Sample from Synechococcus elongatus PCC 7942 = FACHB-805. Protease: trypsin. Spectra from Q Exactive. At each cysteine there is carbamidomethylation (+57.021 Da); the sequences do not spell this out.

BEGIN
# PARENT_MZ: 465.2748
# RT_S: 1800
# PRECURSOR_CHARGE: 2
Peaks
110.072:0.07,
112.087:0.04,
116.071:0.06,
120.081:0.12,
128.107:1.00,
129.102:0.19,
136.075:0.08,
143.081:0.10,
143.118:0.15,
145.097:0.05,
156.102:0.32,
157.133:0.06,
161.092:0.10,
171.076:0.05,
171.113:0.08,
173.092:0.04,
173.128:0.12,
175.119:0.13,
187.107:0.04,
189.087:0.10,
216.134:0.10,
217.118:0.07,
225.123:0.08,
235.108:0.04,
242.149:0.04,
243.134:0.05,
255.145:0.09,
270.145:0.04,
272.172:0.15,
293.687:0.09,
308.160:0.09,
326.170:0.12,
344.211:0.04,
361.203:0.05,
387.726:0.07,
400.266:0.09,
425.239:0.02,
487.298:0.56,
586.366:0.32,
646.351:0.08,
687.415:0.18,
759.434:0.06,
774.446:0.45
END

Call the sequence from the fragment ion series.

A precursor at m/z 465.2748 with charge 2+ means a neutral mass of 928.535 Da.

y series | from C-terminus | start H2O + H+ (19.018):
y1 175.119: +156.101 = R
y2 272.172: +97.053 = P
y3 400.266: +128.094 = K
y4 487.298: +87.032 = S
y5 586.366: +99.068 = V
y6 687.415: +101.049 = T
y7 774.446: +87.031 = S
Subtract the last y ion from the whole peptide (MH+): 155.10 = L/I with the terminal +42.01

b ions, from the N-terminus, starting at a proton (1.007):
b1 156.102: +155.095 = L/I with the terminal +42.01
b2 243.134: +87.032 = S

The matched sequence, [Acetyl]-ISTVSKPR, has a theoretical mass of 928.534 Da. The ladders do not distinguish L from I.

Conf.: 99%
What each peak is:
- 128.107: a1
- 487.298: y4
- 774.446: y7
- 156.102: b1
- 586.366: y5
- 687.415: y6
- 272.172: y2
- 175.119: y1
- 326.170: b3-H2O
- 189.087: ST internal
- 216.134: SK internal
- 161.092: ST-CO internal
- 255.145: y2-NH3
- 400.266: y3
- 293.687: y5++
- 225.123: b2-H2O
- 387.726: y7++
- 243.134: b2
- 171.076: ST-H2O internal
- 112.087: R-NH3 immonium
- 344.211: y6++
- 187.107: VS internal
- 425.239: b4-H2O